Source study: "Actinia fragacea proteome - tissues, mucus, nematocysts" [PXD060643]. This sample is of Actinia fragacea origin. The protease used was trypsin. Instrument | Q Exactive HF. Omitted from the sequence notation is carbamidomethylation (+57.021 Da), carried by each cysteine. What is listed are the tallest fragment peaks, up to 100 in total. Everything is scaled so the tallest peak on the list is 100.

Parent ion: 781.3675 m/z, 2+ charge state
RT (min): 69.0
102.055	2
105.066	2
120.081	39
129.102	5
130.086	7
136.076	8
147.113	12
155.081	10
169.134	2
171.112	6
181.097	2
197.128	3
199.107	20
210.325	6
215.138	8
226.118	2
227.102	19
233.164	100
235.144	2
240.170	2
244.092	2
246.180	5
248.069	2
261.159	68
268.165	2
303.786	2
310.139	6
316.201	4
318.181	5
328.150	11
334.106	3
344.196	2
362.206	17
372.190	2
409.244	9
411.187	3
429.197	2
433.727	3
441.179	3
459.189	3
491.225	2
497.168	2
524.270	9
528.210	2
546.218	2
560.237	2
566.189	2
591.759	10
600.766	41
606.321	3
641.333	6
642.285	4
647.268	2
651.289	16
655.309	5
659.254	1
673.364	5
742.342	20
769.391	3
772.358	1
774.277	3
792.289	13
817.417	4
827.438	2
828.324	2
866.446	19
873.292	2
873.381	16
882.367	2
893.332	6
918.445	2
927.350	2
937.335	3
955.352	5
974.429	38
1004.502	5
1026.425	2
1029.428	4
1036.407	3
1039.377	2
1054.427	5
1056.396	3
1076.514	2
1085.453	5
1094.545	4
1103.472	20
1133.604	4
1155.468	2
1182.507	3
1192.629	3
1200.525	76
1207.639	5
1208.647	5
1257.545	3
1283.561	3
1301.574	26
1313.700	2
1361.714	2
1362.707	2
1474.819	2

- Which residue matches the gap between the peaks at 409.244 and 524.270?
  Here the gap is 115.026, a match for aspartate (D) with its residue mass of 115.027.

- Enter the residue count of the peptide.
  It contains 13 residues.

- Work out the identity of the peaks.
  147.11 (y1) | 246.18 (y2) | 409.24 (y3) | 524.27 (y4) | 655.31 (y5) | 742.34 (y6) | 873.38 (y7) | 974.43 (y8) | 1103.47 (y9) | 1200.53 (y10) | 600.77 (y10^2) | 1301.57 (y11) | 651.29 (y11^2) | 261.16 (b2) | 362.21 (b3) | 129.10 (y1-18) | 130.09 (y1-17) | 1085.45 (y9-18) | 1182.51 (y10-18) | 591.76 (y10-18^2) | 1283.56 (y11-18) | 642.29 (y11-18^2) | 344.20 (b3-18) | 233.16 (a2) | 772.36 (precursor-18^2) | 171.11 (int. TP-28) | 181.10 (int. TP-18) | 197.13 (int. IT-18) | 199.11 (int. TP) | 215.14 (int. IT) | 227.10 (int. PE) | 310.14 (int. TPE-18) | 328.15 (int. TPE) | 334.11 (int. SMD) | 429.20 (int. TPET) | 459.19 (int. PETM) | 497.17 (int. SMDY) | 546.22 (int. PETMS) | 102.06 (E immonium) | 120.08 (F immonium) | 136.08 (Y immonium)

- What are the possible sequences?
  FITPETMSMDYVK (prob. 0.99)

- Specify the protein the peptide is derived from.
  Uncharacterized protein LOC116290938 (LOC116290938, A0A6P8HMQ5, Actinia tenebrosa), residues 562 to 574 (not unique: other genes encoding it, 1).